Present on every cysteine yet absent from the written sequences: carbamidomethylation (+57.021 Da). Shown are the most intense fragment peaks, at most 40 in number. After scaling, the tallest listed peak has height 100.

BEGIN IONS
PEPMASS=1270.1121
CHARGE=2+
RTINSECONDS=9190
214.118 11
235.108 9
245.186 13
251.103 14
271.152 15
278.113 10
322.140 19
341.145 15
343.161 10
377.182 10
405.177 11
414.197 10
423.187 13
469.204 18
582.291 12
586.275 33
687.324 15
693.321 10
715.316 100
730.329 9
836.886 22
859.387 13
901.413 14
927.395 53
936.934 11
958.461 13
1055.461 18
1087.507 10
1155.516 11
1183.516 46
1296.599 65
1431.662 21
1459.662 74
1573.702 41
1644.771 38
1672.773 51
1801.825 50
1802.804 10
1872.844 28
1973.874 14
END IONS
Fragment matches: 214.118 [int(NV)]; 235.108 [int(YA)]; 245.186 [y2]; 251.103 [int(SY)]; 271.152 [b2]; 278.113 [int(YN)]; 322.140 [int(SYA)]; 341.145 [int(PDQ)]; 343.161 [int(NVE)]; 377.182 [int(YNV)]; 414.197 [int(NVEA)]; 423.187 [int(ATSY)]; 469.204 [int(PDQQ)]; 582.291 [int(PDQQL)]; 586.275 [b4]; 687.324 [a5]; 715.316 [b5]; 730.329 [b11++]; 836.886 [b13++]; 901.413 [b14++]; 927.395 [b7]; 936.934 [b15++]; 1055.461 [b8]; 1155.516 [a9]; 1183.516 [b9]; 1296.599 [b10]; 1431.662 [a11]; 1459.662 [b11]; 1573.702 [b12]; 1644.771 [a13]; 1672.773 [b13]; 1801.825 [b14]; 1872.844 [b15]
Suggested sequence: NRWEEPDQQLYNVEATSYALL (0.99)
Chemical formula: C113H167N29O38
Error: +2.7 ppm
Cleavages seen: 13 of 20
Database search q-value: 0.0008
Neutral mass: 2538.210 Da
Specificity: one end was not made by the enzyme

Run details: Cleavage enzyme: trypsin. Recorded on Q Exactive Plus.